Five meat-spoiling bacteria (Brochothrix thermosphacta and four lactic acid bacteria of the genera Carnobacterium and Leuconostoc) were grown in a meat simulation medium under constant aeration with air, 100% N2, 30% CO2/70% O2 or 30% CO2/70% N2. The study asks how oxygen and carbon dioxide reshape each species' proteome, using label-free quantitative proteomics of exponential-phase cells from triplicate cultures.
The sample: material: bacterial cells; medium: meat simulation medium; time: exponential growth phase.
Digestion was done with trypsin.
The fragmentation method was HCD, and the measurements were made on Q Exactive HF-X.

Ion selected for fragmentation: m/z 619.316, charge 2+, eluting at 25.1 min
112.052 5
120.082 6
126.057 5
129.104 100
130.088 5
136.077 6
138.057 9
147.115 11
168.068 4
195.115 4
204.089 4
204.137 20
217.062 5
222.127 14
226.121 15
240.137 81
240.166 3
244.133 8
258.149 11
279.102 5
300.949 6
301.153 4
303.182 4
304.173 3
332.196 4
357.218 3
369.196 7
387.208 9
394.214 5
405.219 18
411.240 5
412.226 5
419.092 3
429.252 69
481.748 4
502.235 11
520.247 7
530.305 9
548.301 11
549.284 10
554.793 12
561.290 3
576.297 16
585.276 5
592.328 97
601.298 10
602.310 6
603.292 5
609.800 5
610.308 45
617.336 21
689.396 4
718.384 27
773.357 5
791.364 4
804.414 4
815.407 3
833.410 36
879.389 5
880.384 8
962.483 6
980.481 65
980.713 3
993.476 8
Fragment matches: 120.082 -> imm. F, 129.104 -> y1-H2O, 130.088 -> y1-NH3, 147.115 -> y1, 204.137 -> y2, 226.121 -> int. PQ, 240.137 -> b2-H2O, 258.149 -> b2, 332.196 -> y3, 387.208 -> b3-H2O, 405.219 -> b3, 411.240 -> y4-H2O, 412.226 -> y4-NH3, 429.252 -> y4, 502.235 -> b4-H2O, 520.247 -> b4, 530.305 -> y5, 554.793 -> y10²⁺, 610.308 -> parent-H2O²⁺, 617.336 -> y6, 718.384 -> y7, 791.364 -> b7-H2O, 815.407 -> y8-H2O, 833.410 -> y8, 980.481 -> y9
Peptide candidates:
1) EKFDTSTPQGK, firm
Mods: none | Chemical formula: C53H84N14O20 | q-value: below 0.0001 | Source protein: Resolvase (CKN69_13180, A0A2R8A2P8) | Location: 94-104